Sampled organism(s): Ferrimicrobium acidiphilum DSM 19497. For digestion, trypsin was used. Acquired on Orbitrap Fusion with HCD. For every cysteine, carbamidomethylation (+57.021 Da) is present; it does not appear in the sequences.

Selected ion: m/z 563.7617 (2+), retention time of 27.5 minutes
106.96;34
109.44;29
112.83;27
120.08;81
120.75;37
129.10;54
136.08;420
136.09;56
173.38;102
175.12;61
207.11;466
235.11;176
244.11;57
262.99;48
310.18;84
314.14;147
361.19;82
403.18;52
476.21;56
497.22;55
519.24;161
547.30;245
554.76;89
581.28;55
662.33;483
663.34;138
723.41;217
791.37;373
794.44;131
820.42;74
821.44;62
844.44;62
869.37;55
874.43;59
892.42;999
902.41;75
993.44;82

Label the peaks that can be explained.
175.12  y1 +R
547.30  y4 +SVW
662.33  y5 +D
791.37  y6 +E
892.42  y7 +T
235.11  b2 +AY
519.24  y8-H2O^2
207.11  a2
554.76  parent-H2O^2
136.08  imm Y

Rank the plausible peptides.
AYTEDSVWR 99%

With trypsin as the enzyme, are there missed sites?
No missed cleavages.